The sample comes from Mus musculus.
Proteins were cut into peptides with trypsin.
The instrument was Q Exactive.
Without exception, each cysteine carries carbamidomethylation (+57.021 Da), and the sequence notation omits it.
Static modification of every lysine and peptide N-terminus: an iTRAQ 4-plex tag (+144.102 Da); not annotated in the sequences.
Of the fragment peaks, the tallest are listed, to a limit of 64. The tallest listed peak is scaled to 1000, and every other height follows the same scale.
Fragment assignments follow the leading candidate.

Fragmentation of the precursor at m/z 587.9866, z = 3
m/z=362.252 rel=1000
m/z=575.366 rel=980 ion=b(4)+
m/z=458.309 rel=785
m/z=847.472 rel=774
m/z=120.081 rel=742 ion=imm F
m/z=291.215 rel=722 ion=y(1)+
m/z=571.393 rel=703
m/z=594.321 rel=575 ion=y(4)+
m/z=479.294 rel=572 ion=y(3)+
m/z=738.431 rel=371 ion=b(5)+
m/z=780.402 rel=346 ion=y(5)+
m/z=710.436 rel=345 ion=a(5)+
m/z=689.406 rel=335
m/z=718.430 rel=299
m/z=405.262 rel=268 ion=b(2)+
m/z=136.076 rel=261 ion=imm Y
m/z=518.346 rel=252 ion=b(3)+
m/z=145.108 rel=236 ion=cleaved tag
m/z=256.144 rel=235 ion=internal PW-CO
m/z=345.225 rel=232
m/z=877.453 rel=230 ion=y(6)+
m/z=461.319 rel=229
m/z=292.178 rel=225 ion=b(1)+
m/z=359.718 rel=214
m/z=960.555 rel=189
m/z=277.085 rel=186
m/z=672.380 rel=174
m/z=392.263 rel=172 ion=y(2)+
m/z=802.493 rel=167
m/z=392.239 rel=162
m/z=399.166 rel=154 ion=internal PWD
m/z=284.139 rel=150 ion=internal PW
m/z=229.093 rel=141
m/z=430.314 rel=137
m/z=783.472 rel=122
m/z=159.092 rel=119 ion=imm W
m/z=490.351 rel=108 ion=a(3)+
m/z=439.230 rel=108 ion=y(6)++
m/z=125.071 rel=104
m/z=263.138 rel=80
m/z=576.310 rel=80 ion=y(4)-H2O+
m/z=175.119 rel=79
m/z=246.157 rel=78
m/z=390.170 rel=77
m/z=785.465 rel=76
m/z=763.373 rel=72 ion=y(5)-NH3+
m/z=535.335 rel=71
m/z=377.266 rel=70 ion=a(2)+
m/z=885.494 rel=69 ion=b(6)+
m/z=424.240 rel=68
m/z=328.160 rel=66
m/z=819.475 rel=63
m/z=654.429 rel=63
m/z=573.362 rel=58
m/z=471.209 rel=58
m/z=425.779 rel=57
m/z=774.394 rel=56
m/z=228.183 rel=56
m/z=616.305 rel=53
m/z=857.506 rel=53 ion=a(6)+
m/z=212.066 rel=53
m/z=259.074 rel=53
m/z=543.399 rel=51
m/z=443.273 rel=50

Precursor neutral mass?
Using (m/z − 1.00728) × 3, the mass is 1760.938 Da.

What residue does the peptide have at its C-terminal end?
K, lysine.

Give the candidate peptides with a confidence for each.
FLLGYFPWDSTK
Match probability: 0.99

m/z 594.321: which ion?
The ion observed at m/z 594.321 is y(4)+. It represents the last 4 residues (DSTK), charge 1+.